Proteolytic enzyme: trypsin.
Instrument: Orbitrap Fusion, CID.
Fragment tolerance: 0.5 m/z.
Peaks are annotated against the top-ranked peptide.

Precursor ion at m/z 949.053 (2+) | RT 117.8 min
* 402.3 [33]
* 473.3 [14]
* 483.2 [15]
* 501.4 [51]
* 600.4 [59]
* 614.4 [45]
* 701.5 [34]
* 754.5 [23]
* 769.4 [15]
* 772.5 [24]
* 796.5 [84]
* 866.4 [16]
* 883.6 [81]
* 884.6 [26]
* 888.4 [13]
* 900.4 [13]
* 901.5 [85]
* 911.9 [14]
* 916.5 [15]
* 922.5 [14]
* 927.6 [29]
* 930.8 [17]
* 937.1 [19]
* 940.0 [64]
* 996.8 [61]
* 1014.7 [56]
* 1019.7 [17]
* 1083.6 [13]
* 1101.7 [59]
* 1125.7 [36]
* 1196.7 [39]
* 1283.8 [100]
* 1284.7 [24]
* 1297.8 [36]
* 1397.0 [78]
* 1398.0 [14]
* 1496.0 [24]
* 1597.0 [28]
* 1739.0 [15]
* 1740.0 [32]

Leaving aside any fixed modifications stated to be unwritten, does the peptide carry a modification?
Yes: a TMT 6/10/11-plex tag on the N-terminus.

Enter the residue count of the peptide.
16 residues in total.

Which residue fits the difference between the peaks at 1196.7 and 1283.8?
Taking the difference yields 87.1, in agreement with serine (S), residue mass 87.0.

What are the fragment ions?
- 402.3: b2
- 473.3: a3
- 501.4: b3
- 600.4: y5
- 614.4: b4
- 701.5: b5
- 754.5: b6-H2O
- 772.5: b6
- 796.5: y7
- 883.6: y8
- 884.6: y8 iso1
- 901.5: b7
- 940.0: p-H2O^2
- 996.8: y9
- 1014.7: b8
- 1083.6: b9-H2O
- 1101.7: b9
- 1125.7: y10
- 1196.7: y11
- 1283.8: y12
- 1284.7: y12 iso1
- 1297.8: b11
- 1397.0: y13
- 1398.0: y13 iso1
- 1496.0: y14
- 1597.0: y15

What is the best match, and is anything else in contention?
(tmt)-ATVISAELSPVPSLQR
Posterior probability: 99%

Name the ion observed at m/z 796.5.
m/z 796.5 represents y7, namely the last 7 residues (PVPSLQR), charge 1+.

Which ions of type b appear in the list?
b2, b3, b4, b5, b6, b7, b8, b9 and b11.